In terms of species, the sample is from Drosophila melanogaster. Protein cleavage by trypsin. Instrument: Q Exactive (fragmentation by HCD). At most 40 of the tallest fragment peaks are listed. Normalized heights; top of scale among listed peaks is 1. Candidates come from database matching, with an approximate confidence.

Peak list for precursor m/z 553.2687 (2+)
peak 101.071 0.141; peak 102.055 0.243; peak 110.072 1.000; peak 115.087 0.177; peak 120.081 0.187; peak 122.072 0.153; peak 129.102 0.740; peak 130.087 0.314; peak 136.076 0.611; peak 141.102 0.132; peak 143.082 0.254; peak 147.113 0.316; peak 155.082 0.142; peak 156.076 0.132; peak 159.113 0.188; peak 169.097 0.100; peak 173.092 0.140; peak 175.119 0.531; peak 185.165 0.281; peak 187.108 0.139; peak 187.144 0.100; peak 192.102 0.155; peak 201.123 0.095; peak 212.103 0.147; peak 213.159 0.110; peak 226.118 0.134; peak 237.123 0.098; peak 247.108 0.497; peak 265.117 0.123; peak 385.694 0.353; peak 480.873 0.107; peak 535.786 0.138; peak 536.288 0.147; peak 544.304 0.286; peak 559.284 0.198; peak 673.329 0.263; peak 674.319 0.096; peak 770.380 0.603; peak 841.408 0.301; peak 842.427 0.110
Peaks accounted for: 175.119 [y1 +R] | 559.284 [y5] | 673.329 [y6 +N] | 770.380 [y7 +P] | 385.694 [y7²⁺] | 841.408 [y8 +A] | 265.117 [b2 +YT] | 247.108 [b2-H2O] | 237.123 [a2] | 102.055 [imm. E] | 136.076 [imm. Y]
Rank 1: YTAPNSAPER, 99%
Chemical formula: C47H72N14O17
Precursor mass error: +2.6 ppm
Matched intensity: 38%
Backbone bonds with an ion: 5 of 9
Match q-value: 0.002
From protein: Disco-interacting protein 2 (DIP2, Q9W0S9)
Residues: 293-302
Protein's organism: Drosophila melanogaster